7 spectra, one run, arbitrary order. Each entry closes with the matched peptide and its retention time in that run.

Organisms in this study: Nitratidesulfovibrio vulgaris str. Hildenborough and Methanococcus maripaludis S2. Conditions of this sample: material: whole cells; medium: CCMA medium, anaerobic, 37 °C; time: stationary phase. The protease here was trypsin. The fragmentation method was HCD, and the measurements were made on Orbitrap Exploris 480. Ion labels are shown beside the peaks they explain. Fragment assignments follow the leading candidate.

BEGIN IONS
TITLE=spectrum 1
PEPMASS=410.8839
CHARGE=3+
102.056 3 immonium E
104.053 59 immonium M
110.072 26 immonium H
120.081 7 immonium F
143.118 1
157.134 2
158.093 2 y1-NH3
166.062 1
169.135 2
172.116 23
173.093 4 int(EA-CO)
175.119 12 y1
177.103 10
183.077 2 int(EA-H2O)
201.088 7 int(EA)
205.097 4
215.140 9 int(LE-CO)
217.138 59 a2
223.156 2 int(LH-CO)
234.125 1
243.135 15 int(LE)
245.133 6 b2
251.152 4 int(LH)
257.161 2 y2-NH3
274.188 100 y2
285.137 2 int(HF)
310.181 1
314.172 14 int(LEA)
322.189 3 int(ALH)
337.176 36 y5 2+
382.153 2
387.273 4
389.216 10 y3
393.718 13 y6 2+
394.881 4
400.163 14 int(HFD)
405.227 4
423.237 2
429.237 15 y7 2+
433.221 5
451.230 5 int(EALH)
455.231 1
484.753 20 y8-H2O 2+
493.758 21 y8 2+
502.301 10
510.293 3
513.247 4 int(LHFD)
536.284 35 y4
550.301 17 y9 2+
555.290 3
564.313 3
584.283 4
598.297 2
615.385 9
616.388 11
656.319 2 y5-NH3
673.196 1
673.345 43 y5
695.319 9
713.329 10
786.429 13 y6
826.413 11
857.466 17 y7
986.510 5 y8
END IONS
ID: MLEALHFDVR
Match confidence: 99%
tR = 29.2 min

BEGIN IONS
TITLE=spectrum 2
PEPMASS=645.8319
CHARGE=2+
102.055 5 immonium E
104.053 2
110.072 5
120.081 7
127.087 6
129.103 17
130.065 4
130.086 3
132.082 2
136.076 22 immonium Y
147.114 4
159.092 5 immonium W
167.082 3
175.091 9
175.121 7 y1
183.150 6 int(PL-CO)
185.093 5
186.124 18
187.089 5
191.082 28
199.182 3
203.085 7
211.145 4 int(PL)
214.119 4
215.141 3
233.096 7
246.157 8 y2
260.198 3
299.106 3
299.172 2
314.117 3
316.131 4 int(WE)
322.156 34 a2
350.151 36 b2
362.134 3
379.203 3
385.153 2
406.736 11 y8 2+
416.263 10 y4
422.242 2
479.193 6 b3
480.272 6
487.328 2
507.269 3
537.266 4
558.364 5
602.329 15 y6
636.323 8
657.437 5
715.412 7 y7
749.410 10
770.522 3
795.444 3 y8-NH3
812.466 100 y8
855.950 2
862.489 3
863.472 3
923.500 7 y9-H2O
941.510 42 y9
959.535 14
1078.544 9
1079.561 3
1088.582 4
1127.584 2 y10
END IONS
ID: YWEPLGEGIAR
Match confidence: 99%
tR = 31.1 min

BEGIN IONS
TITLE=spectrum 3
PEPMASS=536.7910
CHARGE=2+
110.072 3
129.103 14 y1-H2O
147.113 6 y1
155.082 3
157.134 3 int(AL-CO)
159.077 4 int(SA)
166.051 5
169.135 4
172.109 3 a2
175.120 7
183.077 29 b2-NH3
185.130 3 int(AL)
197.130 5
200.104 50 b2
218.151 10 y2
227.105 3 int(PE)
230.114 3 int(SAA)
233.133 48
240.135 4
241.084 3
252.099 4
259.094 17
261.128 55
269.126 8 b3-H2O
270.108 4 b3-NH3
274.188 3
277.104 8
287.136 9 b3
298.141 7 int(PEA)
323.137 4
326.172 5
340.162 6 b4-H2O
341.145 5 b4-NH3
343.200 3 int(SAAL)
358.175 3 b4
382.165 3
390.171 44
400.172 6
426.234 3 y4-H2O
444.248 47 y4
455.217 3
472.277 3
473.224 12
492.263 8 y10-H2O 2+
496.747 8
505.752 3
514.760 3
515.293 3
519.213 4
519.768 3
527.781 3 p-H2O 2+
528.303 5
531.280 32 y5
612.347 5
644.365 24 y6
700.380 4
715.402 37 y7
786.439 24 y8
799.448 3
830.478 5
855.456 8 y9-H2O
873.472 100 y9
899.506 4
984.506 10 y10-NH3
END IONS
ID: AQSAALSPEAK
Match confidence: 99%
tR = 9.9 min

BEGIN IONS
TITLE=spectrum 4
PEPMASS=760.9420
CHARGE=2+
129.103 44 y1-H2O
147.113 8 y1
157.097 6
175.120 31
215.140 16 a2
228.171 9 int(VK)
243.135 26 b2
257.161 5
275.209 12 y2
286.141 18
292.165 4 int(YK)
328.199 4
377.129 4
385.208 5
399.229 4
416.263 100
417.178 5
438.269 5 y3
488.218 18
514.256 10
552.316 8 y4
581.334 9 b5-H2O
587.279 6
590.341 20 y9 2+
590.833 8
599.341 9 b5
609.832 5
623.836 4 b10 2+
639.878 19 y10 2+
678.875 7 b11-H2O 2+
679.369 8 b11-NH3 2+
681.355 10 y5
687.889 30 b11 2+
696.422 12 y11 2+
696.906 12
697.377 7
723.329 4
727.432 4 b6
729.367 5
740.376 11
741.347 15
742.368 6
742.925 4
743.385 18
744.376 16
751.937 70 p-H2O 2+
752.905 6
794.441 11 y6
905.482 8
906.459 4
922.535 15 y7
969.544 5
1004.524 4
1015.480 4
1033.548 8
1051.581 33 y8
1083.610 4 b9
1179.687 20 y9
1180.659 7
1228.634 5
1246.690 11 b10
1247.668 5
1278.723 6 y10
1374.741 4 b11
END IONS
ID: ELVKEKIENYKK
Match confidence: 99%
tR = 10.6 min

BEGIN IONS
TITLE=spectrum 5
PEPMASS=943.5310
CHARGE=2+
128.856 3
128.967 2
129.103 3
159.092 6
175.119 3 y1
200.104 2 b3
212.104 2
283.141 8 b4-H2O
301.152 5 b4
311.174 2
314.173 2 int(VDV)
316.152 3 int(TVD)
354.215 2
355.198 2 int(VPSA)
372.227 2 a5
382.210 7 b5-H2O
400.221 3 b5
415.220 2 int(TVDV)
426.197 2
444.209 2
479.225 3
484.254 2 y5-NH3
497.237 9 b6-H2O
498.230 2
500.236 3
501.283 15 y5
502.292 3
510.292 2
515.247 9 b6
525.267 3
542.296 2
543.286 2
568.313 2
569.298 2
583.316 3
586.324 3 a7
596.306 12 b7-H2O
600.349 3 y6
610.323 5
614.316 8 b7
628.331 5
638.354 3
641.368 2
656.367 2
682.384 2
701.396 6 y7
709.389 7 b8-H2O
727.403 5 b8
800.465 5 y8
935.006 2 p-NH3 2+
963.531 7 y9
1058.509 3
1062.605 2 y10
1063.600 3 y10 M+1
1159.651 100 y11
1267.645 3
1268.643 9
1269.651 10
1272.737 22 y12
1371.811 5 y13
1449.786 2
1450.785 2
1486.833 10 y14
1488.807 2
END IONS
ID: AGATVDVLPVYVTVPSAAR
Match confidence: 99%
tR = 35.3 min

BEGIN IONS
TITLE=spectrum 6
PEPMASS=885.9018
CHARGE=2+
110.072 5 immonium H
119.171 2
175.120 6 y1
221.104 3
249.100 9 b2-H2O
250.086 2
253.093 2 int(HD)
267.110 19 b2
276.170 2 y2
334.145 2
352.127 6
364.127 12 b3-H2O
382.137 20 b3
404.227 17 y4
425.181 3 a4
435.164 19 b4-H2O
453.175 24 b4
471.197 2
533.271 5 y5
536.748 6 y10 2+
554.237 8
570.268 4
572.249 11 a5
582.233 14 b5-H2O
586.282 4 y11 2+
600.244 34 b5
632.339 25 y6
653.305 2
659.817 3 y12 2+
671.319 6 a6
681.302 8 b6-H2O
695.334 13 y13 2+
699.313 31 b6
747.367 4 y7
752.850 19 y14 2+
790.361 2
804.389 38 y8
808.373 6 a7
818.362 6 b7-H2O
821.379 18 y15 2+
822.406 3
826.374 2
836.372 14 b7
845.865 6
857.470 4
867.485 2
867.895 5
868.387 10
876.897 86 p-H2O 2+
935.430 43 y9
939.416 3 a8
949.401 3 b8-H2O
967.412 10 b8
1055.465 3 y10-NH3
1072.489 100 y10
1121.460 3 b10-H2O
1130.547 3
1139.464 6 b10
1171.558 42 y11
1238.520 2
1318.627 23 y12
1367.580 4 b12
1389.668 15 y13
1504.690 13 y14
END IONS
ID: EHDAFVHMGDVEGATR
Match confidence: 99%
tR = 19.1 min

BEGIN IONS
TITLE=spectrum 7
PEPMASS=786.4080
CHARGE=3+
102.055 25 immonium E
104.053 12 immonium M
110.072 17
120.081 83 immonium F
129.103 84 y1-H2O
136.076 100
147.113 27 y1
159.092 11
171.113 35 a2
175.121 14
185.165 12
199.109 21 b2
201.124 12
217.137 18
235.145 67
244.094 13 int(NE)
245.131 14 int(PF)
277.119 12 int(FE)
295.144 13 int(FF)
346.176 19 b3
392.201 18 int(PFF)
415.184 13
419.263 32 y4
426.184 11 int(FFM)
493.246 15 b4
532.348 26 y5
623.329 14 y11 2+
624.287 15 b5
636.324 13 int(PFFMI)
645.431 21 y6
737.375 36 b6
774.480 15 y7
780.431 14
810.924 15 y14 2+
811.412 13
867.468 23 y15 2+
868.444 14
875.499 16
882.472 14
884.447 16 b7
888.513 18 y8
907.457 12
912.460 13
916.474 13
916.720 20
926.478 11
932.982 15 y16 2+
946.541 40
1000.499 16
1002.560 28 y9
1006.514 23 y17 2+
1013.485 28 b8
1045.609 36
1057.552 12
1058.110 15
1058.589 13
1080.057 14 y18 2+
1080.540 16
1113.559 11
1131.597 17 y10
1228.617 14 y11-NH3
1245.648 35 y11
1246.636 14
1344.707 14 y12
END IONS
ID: TPFFMIFEVNENNEIIGSKK
Match confidence: 99%
Probable second peptide in the scan: LGEDIVATELLFPR, 2+, precursor 786.94. Ions: y1 = 175.121 | b4 = 415.184 | y7 = 875.499 | y8 = 946.541 | y9 = 1045.609
tR = 43.1 min